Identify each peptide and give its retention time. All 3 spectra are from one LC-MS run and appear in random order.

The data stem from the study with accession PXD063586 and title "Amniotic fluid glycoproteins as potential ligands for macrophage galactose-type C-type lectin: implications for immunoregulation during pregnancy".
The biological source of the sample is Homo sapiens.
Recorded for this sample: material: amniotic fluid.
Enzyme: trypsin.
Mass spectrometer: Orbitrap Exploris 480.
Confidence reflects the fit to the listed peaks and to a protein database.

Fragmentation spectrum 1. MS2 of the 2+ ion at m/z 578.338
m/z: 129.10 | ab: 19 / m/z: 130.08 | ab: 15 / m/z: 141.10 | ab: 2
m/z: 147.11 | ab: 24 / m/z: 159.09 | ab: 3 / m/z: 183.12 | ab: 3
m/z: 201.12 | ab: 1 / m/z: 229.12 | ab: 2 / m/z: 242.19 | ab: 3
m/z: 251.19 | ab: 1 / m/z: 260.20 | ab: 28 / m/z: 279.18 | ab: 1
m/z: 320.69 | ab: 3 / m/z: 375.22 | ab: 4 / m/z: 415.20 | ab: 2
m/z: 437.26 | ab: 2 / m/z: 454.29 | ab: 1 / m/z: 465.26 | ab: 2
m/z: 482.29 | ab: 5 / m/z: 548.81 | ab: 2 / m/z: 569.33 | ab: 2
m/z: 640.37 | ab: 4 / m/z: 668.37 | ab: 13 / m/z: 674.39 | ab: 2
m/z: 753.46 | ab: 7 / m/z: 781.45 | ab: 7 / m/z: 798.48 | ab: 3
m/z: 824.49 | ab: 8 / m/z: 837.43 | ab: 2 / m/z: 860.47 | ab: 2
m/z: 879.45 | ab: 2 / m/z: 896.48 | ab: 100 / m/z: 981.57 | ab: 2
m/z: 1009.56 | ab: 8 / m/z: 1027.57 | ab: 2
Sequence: [+26.0157]-RLWWLDLK (prob. 90%)
Identified fragments: 147.11 (y1), 260.20 (y2), 375.22 (y3), 674.39 (y5), 860.47 (y6), 183.12 (b1), 482.29 (b3), 668.37 (b4), 781.45 (b5), 896.48 (b6), 1009.56 (b7), 129.10 (y1-H2O), 242.19 (y2-H2O), 279.18 (b2-NH3), 465.26 (b3-NH3), 879.45 (b6-NH3), 454.29 (a3), 640.37 (a4), 753.46 (a5), 981.57 (a7), 569.33 (prec-H2O++), 201.12 (int. LD-CO), 229.12 (int. LD), 415.20 (int. WLD), 159.09 (imm(W))
RT: 35.9 min

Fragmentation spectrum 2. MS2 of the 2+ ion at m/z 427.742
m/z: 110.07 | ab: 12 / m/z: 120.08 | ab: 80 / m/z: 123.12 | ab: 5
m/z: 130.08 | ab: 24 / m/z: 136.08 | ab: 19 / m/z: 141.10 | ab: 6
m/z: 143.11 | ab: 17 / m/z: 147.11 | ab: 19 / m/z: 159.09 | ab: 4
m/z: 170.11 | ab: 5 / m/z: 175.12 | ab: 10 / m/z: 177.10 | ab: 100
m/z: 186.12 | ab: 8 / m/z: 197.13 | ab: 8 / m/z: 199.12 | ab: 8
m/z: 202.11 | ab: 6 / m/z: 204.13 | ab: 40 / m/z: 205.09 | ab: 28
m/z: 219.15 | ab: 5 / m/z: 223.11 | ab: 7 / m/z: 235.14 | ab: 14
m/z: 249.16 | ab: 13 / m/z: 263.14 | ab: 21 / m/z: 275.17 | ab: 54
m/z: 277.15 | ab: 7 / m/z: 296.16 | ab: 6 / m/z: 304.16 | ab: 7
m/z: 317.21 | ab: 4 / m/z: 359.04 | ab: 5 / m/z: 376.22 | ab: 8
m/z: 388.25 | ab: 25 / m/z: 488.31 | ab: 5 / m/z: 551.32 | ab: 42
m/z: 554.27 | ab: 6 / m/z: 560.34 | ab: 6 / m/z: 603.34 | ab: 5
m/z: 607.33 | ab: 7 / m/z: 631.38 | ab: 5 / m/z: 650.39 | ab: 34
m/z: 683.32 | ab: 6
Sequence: GFVYIAGK (prob. 99%)
Identified fragments: 147.11 (y1), 204.13 (y2), 275.17 (y3), 388.25 (y4), 551.32 (y5), 650.39 (y6), 205.09 (b2), 186.12 (y4-NH3++), 177.10 (a2), 235.14 (int. VY-CO), 249.16 (int. YI-CO), 263.14 (int. VY), 277.15 (int. YI), 376.22 (int. VYI), 120.08 (imm(F)), 136.08 (imm(Y))
RT: 19.4 min

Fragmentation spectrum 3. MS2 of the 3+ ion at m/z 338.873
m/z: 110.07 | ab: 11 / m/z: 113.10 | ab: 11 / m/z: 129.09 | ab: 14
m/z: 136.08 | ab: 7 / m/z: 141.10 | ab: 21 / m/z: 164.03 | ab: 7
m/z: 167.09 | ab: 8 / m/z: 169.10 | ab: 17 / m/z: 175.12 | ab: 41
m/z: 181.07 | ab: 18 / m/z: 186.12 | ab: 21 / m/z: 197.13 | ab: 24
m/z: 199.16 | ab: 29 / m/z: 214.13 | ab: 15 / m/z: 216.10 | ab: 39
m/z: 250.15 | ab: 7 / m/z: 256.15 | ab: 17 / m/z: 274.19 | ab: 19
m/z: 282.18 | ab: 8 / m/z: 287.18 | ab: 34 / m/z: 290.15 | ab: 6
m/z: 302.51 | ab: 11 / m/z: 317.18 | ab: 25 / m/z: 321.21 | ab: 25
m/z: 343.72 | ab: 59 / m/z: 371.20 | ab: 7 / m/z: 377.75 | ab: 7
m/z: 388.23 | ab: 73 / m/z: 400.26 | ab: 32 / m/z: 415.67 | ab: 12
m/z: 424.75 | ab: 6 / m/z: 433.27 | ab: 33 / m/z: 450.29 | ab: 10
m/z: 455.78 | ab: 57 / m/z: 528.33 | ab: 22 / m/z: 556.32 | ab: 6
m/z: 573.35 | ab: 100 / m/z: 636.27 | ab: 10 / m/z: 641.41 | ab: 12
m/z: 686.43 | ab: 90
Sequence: SQILK[+57.0215]NVR (prob. 90%)
Identified fragments: 175.12 (y1), 274.19 (y2), 388.23 (y3), 573.35 (y4), 287.18 (y4++), 686.43 (y5), 343.72 (y5++), 400.26 (y6++), 216.10 (b2), 371.20 (y3-NH3), 556.32 (y4-NH3), 455.78 (y7-NH3++)
RT: 9.1 min